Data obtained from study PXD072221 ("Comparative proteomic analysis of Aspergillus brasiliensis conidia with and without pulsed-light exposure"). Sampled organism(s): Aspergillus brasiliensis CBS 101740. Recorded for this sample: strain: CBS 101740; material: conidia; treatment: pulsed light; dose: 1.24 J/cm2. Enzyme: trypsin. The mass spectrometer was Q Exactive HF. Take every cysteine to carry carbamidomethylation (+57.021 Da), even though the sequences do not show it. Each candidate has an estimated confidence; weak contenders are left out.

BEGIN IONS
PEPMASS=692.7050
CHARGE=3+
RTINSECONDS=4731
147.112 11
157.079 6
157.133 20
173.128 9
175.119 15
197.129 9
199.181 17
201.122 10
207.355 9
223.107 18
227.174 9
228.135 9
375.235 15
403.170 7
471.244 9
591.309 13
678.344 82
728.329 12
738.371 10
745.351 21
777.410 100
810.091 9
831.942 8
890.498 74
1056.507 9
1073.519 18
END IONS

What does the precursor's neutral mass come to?
Multiplying (m/z − 1.00728) by 3 gives a neutral mass of 2075.093 Da.

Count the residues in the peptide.
It contains 19 residues.

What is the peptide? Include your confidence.
#1 LLM(+15.99)ANGELTNILVSTDVTR (confidence 0.99)

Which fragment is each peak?
777.410 -> y7; 678.344 -> y6; 890.498 -> y8; 745.351 -> b7; 1073.519 -> b10; 199.181 -> a2; 175.119 -> y1; 375.235 -> y3; 591.309 -> y5; 728.329 -> b7-NH3; 201.122 -> VT internal; 1056.507 -> b10-NH3; 173.128 -> VT-CO internal; 227.174 -> b2; 228.135 -> NI internal

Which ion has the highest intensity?
m/z 777.410 is due to y7, that is, the last 7 residues (VSTDVTR), charge 1+.